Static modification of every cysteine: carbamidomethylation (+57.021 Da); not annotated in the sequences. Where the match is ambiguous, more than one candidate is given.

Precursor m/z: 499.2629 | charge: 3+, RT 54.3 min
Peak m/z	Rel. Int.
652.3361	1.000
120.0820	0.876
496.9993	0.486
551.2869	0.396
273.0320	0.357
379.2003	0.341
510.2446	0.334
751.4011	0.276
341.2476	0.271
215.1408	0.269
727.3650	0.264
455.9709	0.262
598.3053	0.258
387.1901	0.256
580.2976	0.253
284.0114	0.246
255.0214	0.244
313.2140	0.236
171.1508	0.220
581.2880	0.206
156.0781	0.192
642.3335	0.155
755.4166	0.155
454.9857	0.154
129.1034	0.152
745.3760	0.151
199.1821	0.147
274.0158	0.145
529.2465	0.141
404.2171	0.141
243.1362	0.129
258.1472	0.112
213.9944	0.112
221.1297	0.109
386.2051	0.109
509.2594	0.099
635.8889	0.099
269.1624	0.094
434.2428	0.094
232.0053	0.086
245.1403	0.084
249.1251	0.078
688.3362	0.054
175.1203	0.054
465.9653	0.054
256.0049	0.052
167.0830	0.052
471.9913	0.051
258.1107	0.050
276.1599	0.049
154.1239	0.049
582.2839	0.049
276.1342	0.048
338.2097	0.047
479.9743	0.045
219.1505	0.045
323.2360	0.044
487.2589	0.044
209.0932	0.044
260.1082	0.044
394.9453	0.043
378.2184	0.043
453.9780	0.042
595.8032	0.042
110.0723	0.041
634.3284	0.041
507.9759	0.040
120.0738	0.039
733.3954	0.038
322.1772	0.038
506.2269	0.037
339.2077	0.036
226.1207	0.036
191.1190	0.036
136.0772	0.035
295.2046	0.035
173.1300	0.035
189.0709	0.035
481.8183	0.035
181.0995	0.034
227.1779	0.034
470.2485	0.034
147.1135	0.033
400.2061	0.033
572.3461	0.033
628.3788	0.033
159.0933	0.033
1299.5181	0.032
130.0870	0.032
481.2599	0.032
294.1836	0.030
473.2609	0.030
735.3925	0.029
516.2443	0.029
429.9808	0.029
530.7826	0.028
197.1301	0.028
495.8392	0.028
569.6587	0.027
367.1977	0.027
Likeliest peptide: QPLGMAFVTFQEK
Certainty: 99%
Modified residues: none; Molecular formula: C69H106N16O19S; Calculated monoisotopic mass: 1494.7541 Da; Precursor mass error: +8.5 ppm; Species: Homo sapiens; Residues whose order the peaks leave open: Q1-P2, G4-A6
Fragment annotation: 120.08 imm F, 129.10 y1-18, 130.09 y1-17, 147.11 y1, 189.07 internal GM, 209.09 b2-17, 221.13 internal TF-28, 226.12 b2, 249.13 internal TF, 258.11 internal QE, 258.15 y2-18, 260.11 internal GMA, 276.13 internal FQ, 276.16 y2, 322.18 b3-17, 339.21 b3, 367.20 y6-18^2, 378.22 b4-18, 379.20 b4-17, 386.21 y3-18, 387.19 y3-17, 404.22 y3, 470.25 internal PLGMA, 506.23 internal TFQE, 509.26 b5-18, 510.24 b5-17, 551.29 y4, 580.30 b6-18, 598.31 b6, 634.33 y5-18, 652.34 y5, 727.37 b7-18, 733.40 y6-18, 745.38 b7, 751.40 y6

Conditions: Biological source: Homo sapiens. Method used for fragmentation: HCD.